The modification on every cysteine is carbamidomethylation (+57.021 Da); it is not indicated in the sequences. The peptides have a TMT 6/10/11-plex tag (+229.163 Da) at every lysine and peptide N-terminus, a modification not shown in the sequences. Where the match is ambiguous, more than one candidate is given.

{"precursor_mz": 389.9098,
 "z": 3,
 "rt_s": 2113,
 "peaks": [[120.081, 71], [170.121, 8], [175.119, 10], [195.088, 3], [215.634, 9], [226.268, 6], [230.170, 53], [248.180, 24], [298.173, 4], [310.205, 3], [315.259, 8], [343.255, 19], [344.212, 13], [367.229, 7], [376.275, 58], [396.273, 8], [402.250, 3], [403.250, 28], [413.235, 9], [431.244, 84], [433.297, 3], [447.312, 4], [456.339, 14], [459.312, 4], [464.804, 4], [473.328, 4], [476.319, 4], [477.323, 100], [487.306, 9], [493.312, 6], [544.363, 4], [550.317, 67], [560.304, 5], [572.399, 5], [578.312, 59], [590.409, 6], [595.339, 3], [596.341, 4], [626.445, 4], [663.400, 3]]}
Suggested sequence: GGSFITK [confident, 98%]
PTMs: only the fixed ones
Molecular formula: C48[13C]8H92N10[15N]2O14
Matched intensity: 76%
Protein match: pre-rRNA 2'-O-ribose RNA methyltransferase FTSJ3 (FTSJ3, Q8IY81)
Organism: Homo sapiens
Order not fixed by the main ion series: G1-G2
Peaks accounted for: 120.081 immonium F | 230.170 whole tag | 344.212 b2 | 376.275 y1 | 403.250 a3 | 413.235 b3-H2O | 431.244 b3 | 459.312 y2-H2O | 477.323 y2 | 550.317 a4 | 560.304 b4-H2O | 572.399 y3-H2O | 578.312 b4 | 590.409 y3

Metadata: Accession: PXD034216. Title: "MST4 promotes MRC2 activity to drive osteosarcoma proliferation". Sampled organism(s): Homo sapiens. Cell pellets lysed in SDT buffer, FASP trypsin digestion, TMT 6-plex labelling, high-pH reverse-phase fractionation, nanoLC C18 separation, Orbitrap data-dependent top10 HCD acquisition in positive mode. Sample details: strain: SaOS-2; material: osteosarcoma cells; tmt mix: MST4 overexpression and empty vector control, three replicates each. Proteins were cut into peptides with trypsin. Fragment spectra were generated by HCD and measured on Orbitrap Fusion.